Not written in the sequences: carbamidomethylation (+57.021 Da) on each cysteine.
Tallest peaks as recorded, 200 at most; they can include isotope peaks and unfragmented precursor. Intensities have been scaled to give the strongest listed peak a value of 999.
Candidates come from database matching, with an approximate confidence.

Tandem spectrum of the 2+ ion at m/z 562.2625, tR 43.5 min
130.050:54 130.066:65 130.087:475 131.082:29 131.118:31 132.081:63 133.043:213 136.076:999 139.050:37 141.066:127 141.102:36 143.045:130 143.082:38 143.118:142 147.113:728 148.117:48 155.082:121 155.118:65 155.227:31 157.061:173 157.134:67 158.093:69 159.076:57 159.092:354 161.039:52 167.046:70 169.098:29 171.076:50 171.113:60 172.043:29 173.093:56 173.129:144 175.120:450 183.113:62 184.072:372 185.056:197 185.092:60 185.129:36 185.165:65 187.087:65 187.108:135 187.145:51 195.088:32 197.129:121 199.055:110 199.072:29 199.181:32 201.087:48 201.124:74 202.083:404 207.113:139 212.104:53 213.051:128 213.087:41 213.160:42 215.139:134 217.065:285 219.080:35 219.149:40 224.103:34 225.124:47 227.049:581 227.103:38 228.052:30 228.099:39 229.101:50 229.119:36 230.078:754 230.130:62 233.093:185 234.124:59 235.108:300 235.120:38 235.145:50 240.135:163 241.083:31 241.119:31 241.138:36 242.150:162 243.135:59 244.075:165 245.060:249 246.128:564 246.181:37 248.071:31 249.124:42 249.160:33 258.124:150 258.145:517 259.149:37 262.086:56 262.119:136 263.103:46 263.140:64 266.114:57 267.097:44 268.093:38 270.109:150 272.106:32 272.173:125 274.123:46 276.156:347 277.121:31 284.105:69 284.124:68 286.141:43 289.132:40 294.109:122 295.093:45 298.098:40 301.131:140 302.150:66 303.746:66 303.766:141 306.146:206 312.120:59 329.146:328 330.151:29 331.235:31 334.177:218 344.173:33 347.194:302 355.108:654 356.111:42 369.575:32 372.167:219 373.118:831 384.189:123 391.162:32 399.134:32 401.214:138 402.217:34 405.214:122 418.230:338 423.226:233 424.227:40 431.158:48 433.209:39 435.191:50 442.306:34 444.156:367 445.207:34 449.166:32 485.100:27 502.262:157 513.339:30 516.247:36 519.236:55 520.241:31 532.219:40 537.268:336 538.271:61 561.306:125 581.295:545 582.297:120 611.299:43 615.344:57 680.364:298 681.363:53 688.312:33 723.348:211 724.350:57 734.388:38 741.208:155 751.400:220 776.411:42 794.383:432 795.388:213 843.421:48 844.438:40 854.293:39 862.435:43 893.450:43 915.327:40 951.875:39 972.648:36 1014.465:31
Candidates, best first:
1. CTQ[Ammonia-loss]AVYAAEK	70%
Peak labels:
- 136.076: imm(Y)
- 373.118: b3+
- 147.113: y1+
- 355.108: b3-H2O+
- 581.295: y5+
- 258.145: y2-H2O+
- 130.087: y1-NH3+
- 444.156: b4+
- 276.156: y2+
- 418.230: y4+
- 347.194: y3+
- 680.364: y6+
- 751.400: y7+
- 334.177: int(AVY)
- 133.043: a1+
- 306.146: int(YAA)
- 244.075: b2-H2O+
- 405.214: int(AVYA)
- 582.297: y5+ M+1
- 284.124: int(TQ[Ammonia-loss]A)
- 266.114: int(TQ[Ammonia-loss]A-H2O)
- 262.086: b2+
- 681.363: y6+ M+1
- 435.191: int(YAAE)
- 148.117: y1+ M+1
- 862.435: y8+
- 356.111: b3-H2O+ M+1
- 259.149: y2-H2O+ M+1
- 445.207: int(Q[Ammonia-loss]AVY)

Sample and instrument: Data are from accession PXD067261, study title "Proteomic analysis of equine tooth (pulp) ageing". Sample from Equus caballus. Label-free proteomics of horse cheek tooth dental pulp to characterise protein changes with ageing and dental disease. Teeth came from mature adult, old healthy and diseased (apical infection) horses, with old healthy teeth as age-matched controls for disease. Experimental condition: material: dental pulp of cheek tooth; extract: guanidine hydrochloride extract. The digest was prepared with trypsin. The instrument in this experiment was Q Exactive HF.